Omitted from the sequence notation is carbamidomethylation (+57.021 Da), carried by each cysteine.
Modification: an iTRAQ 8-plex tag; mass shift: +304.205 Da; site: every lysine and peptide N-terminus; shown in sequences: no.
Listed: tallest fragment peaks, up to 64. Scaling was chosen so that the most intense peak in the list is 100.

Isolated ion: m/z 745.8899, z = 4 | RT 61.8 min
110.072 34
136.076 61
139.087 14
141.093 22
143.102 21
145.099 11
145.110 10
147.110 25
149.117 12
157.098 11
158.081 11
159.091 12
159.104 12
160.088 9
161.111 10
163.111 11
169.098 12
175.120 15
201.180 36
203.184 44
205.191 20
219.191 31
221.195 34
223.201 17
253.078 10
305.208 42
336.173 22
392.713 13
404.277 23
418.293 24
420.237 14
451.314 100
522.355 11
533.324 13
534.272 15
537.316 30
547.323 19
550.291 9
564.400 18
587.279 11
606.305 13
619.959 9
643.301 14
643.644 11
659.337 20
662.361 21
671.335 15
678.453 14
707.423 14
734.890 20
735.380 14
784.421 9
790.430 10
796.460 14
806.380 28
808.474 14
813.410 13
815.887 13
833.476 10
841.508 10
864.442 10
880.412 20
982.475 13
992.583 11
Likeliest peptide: IEDMAM(ox)MTHLHEPAVLYNLK - 50%; alternatively IEDMAMM(ox)THLHEPAVLYNLK - 45%
Neutral mass: 2979.530 Da
Peak annotations (first sequence): 110.072 imm(H), 136.076 imm(Y), 418.293 b1, 451.314 y1, 564.400 y2, 587.279 b12+++, 643.301 b14+++, 662.361 b3, 678.453 y3, 806.380 b18+++, 815.887 b11++, 841.508 y4, 864.442 b5, 880.412 b12++

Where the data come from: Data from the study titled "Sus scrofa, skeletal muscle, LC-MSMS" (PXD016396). Sample species: Sus scrofa domesticus. Weaned piglets were fed a control diet (1.31% lysine), a lysine-deficient diet (0.83%), or a lysine-deficient diet followed by rescue with the control level, to test whether satellite cells and the mTORC1 pathway mediate lysine-driven muscle growth. Longissimus dorsi muscle from day 28 was analysed by 8-plex iTRAQ proteomics, with the three diet groups multiplexed in each run. Sample conditions: run type: fraction series; strain: Duroc x Landrace x Large White crossbred; material: longissimus dorsi skeletal muscle; multiplexed diets: control (1.31% lysine), lysine deficiency (0.83% lysine), lysine rescue, pooled reference; fraction: 8. Digestion enzyme: trypsin. Spectra were recorded on Orbitrap Fusion using HCD fragmentation.